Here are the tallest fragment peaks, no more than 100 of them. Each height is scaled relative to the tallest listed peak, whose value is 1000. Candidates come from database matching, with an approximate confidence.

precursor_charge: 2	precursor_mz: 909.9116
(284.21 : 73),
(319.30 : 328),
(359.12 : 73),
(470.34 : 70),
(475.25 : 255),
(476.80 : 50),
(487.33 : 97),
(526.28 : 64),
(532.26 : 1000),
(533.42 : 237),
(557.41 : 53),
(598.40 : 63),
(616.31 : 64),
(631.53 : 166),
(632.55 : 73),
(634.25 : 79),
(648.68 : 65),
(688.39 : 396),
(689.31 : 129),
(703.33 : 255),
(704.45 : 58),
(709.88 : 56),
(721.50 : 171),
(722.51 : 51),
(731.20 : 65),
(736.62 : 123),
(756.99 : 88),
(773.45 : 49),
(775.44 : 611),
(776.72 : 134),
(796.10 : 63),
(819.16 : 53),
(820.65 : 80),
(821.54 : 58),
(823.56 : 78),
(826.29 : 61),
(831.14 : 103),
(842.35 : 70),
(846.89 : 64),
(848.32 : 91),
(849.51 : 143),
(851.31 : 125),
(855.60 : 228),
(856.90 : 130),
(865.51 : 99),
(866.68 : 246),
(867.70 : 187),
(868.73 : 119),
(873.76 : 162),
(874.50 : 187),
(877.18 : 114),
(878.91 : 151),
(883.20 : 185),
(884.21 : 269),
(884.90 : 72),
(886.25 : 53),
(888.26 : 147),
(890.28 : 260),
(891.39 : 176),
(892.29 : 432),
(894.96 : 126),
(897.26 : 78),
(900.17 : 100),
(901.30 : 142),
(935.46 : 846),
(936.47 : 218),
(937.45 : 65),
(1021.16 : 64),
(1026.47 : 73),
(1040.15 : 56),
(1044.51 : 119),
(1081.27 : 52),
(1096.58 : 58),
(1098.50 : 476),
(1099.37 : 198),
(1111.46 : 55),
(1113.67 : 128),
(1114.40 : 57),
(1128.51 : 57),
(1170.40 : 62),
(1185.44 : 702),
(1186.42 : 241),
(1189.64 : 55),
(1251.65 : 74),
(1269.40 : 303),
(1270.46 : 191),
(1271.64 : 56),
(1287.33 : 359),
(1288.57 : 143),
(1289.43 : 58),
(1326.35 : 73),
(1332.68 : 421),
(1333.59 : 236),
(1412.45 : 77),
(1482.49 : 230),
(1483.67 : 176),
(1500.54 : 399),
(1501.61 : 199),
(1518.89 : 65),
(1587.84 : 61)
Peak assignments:
mz,ion
319.30,y3
475.25,y5
532.26,y6
631.53,y7
688.39,y8
775.44,y9
935.46,y10
1098.50,y11
1185.44,y12
1332.68,y13
831.14,y16++
359.12,b4
487.33,b5
634.25,b6
721.50,b7
884.21,b8
1044.51,b9
1287.33,b12
1500.54,b15
1587.84,b16
470.34,b5-NH3
616.31,b6-H2O
703.33,b7-H2O
1026.47,b9-H2O
1114.40,b10-NH3
1170.40,b11-H2O
1269.40,b12-H2O
1482.49,b15-H2O
533.42,y6 isotope
632.55,y7 isotope
689.31,y8 isotope
722.51,b7 isotope
936.47,y10 isotope
1099.37,y11 isotope
1186.42,y12 isotope
1333.59,y13 isotope
1483.67,b15-H2O isotope
1501.61,b15 isotope
Proposed peptide: GTAEQFSYC[Carbamidomethyl]SGVGGVSGR, confident
Modifications: carbamidomethylation on C9; Formula: C75H115N23O28S; Theoretical neutral mass: 1817.8003 Da; Precursor mass error: +4.6 ppm; Intensity explained: 60%; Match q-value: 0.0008; Source protein: Uncharacterized protein (M408DRAFT_202700, A0A0C3B333); Neutral mass: 1817.809 Da; Stretches of unproven order: G1-T2, A3-E4, G14-V15, G17-R18

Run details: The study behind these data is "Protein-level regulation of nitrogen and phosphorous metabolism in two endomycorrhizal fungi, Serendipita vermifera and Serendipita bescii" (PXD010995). The biological material was derived from Serendipita vermifera MAFF 305830. Sample conditions: method: 2D LC-MS/MS, LTQ Orbitrap. For digestion, trypsin was used. Fragment m/z values are accurate only to about 0.5.